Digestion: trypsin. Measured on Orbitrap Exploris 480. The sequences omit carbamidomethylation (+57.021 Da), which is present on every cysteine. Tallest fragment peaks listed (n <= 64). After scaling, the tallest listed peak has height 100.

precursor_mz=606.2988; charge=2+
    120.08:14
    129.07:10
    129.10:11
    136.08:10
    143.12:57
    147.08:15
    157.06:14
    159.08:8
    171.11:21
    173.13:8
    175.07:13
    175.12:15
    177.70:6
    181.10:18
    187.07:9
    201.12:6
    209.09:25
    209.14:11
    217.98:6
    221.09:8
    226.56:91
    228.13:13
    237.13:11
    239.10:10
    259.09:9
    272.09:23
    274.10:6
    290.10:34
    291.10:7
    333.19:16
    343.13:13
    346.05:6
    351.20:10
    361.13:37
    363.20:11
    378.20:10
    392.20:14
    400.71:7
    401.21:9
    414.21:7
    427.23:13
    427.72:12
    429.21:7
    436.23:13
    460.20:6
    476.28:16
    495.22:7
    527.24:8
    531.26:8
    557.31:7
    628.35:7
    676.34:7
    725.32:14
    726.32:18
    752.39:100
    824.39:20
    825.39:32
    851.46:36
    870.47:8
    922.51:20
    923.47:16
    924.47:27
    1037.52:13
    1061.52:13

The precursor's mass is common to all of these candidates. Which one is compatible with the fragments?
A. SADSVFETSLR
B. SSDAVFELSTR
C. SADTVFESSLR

It is B, SSDAVFELSTR. Matched b and y ions: 8 for A, 11 for B and 3 for C.

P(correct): 0.99
Labelled peaks:
* 175.12 = y1
* 363.20 = y3
* 476.28 = y4
* 752.39 = y6
* 851.46 = y7
* 922.51 = y8
* 1037.52 = y9
* 175.07 = b2
* 290.10 = b3
* 361.13 = b4
* 460.20 = b5
* 157.06 = b2-H2O
* 272.09 = b3-H2O
* 343.13 = b4-H2O
* 147.08 = a2
* 274.10 = int SDA
* 120.08 = immonium F